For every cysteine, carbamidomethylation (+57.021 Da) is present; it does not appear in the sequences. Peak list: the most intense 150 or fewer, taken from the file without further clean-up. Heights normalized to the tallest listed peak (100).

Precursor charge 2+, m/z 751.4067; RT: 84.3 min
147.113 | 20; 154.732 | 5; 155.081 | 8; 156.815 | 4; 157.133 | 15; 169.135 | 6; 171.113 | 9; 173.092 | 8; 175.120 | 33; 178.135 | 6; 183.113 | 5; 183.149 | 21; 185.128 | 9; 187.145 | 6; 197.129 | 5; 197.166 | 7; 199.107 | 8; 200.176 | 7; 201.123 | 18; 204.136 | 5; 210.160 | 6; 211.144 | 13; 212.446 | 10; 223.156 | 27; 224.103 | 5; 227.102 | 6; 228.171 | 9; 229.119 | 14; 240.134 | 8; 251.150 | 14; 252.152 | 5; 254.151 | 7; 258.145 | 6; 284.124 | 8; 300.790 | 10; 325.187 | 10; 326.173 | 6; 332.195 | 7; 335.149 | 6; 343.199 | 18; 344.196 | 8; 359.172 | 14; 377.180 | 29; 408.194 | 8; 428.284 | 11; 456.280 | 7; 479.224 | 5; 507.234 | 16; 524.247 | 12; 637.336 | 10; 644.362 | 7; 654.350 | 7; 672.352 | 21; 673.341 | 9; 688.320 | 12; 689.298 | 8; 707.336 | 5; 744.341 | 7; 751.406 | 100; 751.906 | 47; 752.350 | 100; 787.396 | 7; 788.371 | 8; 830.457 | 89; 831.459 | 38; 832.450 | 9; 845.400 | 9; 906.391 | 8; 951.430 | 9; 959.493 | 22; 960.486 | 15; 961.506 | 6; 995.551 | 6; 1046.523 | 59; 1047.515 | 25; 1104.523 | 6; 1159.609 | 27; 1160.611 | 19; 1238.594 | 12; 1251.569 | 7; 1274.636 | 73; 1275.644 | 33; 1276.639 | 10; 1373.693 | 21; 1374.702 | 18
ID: KVDLSQ(deam)PLIATCR
Posterior probability: 99%
Chemical formula: C64H112N18O21S; Calculated mass: 1500.7970 Da; Explained intensity: 60%; Backbone bonds with an ion: 9 of 12; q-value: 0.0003; Protein: Thiosulfate sulfurtransferase (Tst, P24329); Neutral mass: 1500.799 Da; Residues the ladder does not order: P7-I9, A10-T11
Fragment matches:
internal AT-H2O 155.081
internal IA-CO 157.133
internal AT 173.092
y1 175.120
internal LS-H2O 183.113
internal IA 185.128
internal Q(deam)P-CO 199.107
a2 200.176
internal LS 201.123
b2-H2O 210.160
b2-NH3 211.144
internal Q(deam)P 227.102
b2 228.171
internal DL 229.119
b3-H2O 325.187
b3-NH3 326.173
y2 335.149
b3 343.199
a4 428.284
b4 456.280
y4 507.234
a6 644.362
b6-H2O 654.350
b6 672.352
precursor^2+ 751.406
precursor^2+ 13C 751.906
y7 830.457
y7 13C 831.459
y8 959.493
y9 1046.523
y10 1159.609
y10 13C 1160.611
y11 1274.636
y11 13C 1275.644
y11 13C2 1276.639
y12 1373.693
y12 13C 1374.702

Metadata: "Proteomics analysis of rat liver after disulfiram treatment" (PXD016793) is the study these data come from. The origin of the sample is Rattus norvegicus. Experimental condition: strain: Sprague-Dawley; material: liver; treatment: disulfiram; dose: 100 mg/kg body weight; medium: standard diet; time: 12 weeks. Protein cleavage by trypsin. Fragmentation by HCD; spectra measured on Q Exactive.